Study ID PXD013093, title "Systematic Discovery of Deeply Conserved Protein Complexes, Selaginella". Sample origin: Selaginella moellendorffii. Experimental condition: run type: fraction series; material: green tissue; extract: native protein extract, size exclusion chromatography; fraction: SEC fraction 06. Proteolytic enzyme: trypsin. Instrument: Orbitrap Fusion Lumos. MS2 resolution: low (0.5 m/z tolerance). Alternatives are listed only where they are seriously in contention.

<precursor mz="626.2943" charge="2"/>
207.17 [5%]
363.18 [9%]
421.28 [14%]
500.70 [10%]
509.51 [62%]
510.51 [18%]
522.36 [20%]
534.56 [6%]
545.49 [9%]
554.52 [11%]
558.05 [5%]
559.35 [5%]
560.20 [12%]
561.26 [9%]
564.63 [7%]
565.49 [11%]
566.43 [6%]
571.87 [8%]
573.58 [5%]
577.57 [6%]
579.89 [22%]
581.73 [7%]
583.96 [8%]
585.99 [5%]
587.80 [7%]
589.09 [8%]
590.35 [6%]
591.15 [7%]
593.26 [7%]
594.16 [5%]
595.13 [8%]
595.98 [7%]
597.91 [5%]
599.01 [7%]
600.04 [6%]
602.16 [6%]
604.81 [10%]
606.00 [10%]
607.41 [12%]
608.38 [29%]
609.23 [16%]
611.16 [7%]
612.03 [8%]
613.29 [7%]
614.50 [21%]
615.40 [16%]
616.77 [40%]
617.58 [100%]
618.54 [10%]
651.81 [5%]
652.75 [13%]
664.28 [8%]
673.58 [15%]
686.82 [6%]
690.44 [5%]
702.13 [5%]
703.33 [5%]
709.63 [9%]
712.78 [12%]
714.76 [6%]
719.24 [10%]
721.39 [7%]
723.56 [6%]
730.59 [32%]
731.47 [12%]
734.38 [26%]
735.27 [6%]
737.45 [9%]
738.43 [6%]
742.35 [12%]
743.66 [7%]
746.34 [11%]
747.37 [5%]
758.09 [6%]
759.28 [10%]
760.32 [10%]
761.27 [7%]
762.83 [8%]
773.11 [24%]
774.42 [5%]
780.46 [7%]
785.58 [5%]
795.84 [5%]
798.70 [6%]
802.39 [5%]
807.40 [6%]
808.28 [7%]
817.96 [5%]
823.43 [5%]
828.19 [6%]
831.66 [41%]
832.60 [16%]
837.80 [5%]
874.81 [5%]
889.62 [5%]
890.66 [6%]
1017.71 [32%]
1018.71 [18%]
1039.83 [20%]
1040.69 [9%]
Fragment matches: {"y4": 510.51, "y5 +Y": 673.58, "y6 +G": 730.59, "y7 +T": 831.66, "y8 +W": 1017.71, "y8(2+)": 509.51, "b3 +SFW": 421.28, "b4 +T": 522.36, "b7 +GYF": 889.62, "precursor-H2O(2+)": 617.58, "y6+i": 731.47, "y7+i": 832.60, "y8+i": 1018.71}
Proposed sequence: SFWTGYFTSR
ID confidence: 99%
Runners-up: none found
Mods: none
Calculated monoisotopic mass: 1250.5720 Da
Error: +1.6 ppm
Share of listed intensity explained: 33%
Bond coverage: 6 of 9
Stretches of unproven order: S1-F2, T8-R10